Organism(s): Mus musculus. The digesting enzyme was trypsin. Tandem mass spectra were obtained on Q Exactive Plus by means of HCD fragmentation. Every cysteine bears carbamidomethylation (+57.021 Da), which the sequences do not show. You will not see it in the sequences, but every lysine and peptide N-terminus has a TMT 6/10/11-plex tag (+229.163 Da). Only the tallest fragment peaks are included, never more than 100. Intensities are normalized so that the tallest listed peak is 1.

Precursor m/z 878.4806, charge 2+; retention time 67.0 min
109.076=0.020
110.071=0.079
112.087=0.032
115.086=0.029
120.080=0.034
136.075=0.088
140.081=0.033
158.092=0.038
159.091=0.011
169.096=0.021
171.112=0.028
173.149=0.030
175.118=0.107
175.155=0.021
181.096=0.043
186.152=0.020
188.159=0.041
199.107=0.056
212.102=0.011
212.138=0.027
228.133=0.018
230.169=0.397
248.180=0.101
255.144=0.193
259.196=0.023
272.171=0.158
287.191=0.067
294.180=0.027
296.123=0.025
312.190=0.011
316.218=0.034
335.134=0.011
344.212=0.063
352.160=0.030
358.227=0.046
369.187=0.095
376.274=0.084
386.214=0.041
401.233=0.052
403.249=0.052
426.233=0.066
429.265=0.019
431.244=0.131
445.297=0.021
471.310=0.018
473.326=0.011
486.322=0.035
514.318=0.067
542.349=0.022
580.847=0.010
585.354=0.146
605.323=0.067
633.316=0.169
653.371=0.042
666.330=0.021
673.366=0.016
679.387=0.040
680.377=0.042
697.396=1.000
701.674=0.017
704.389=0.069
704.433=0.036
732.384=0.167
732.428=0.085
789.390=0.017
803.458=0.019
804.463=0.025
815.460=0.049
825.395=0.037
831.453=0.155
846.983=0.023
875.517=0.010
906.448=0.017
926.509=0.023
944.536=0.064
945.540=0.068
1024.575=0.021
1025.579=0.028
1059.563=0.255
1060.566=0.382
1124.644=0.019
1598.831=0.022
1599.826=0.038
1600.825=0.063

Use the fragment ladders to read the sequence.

Charge 2+ and m/z 878.4806 put the neutral mass of the precursor at 1754.947 Da.

y ladder (C-terminus first), start = water + proton (19.018):
y1 175.118: +156.100 = R
y2 272.171: +97.053 = P
y3 386.214: +114.043 = N
y ion 697.396: +311.182 = a gap, left open
y ion 1024.575: +327.179 = a gap, left open
MH+ - last y ion: 731.38 = a gap, left open

b fragments, read from the N-terminus, starting with one proton (1.007):
b1 287.191: +286.184 = G with the terminal +229.16
b2 344.212: +57.021 = G
b3 431.244: +87.032 = S
b ion 633.316: +202.072 = a gap that may be A + M, or D + S (this step gives no order)
b ion 732.384: +99.068 = V
b ion 831.453: +99.069 = V
b ion 944.536: +113.083 = L/I
b ion 1059.563: +115.027 = D

Sequence with mass gaps: GGS{202.072}VVLD{311.182}NPR. Read L as L or I.

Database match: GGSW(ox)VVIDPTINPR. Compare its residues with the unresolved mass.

202.072 = W(ox) (calculated 202.074)
311.182 = PTI (calculated 311.185)
The peptide's calculated mass is 1754.952 Da.

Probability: 90%
Assignments:
| m/z | ion |
|---|---|
| 175.118 | y1 |
| 272.171 | y2 |
| 386.214 | y3 |
| 697.396 | y6 |
| 1024.575 | y9 |
| 287.191 | b1 |
| 344.212 | b2 |
| 431.244 | b3 |
| 633.316 | b4 |
| 732.384 | b5 |
| 831.453 | b6 |
| 944.536 | b7 |
| 1059.563 | b8 |
| 158.092 | y1-NH3 |
| 255.144 | y2-NH3 |
| 369.187 | y3-NH3 |
| 679.387 | y6-H2O |
| 680.377 | y6-NH3 |
| 259.196 | a1 |
| 316.218 | a2 |
| 403.249 | a3 |
| 605.323 | a4 |
| 704.389 | a5 |
| 803.458 | a6 |
| 171.112 | int PT-CO |
| 181.096 | int PT-H2O |
| 199.107 | int PT |
| 212.102 | int NP |
| 228.133 | int IN |
| 294.180 | int PTI-H2O |
| 312.190 | int PTI |
| 426.233 | int PTIN |
| 112.087 | immonium R-NH3 |
| 159.091 | immonium W |
| 230.169 | whole tag |
| 945.540 | b7 M+1 |